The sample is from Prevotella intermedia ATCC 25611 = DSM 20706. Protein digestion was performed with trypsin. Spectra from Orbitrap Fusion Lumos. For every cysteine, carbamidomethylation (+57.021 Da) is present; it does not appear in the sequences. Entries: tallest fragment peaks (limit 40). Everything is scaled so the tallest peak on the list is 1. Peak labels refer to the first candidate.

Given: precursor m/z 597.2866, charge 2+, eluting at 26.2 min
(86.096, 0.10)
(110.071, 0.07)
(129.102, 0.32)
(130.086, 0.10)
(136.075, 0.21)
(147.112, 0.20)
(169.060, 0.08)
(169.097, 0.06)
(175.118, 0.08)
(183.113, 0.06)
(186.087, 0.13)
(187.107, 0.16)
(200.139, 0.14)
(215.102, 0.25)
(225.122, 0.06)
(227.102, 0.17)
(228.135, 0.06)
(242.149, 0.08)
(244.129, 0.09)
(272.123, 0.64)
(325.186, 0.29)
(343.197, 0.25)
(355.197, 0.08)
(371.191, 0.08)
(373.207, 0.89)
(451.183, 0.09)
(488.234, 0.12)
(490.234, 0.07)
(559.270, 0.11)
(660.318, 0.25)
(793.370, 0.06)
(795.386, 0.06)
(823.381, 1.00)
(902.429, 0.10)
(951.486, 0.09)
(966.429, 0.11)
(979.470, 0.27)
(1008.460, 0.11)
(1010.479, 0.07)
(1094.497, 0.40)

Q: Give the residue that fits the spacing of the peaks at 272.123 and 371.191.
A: It works out to 99.068, which fits valine (V) (residue mass 99.068).

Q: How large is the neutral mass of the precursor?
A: 1192.559 Da, which is the difference m/z − 1.00728 multiplied by 2.

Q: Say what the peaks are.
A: 147.112 is y1, 373.207 is y3, 488.234 is y4, 559.270 is y5, 660.318 is y6, 823.381 is y7, 979.470 is y9, 490.234 is y9^2, 1094.497 is y10, 215.102 is b2, 272.123 is b3, 371.191 is b4, 129.102 is y1-H2O, 130.086 is y1-NH3, 355.197 is y3-H2O, 187.107 is a2, 244.129 is a3, 343.197 is a4, 227.102 is internal-PE, 451.183 is internal-YTAD, 136.075 is Y immonium

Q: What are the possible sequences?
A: VDGVYTADPEK (99%)

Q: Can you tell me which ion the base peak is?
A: What appears at m/z 823.381 is y7, namely the last 7 residues (YTADPEK), charge 1+.

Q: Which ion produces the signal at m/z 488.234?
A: The annotation at m/z 488.234 is y4, which stands for the last 4 residues (DPEK), charge 1+.

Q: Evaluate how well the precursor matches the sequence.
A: Calculated m/z: 597.2879; error: -2.1 ppm.

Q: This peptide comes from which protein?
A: Uridylate kinase (pyrH, A0A2D3LJI7), residues 162 to 172.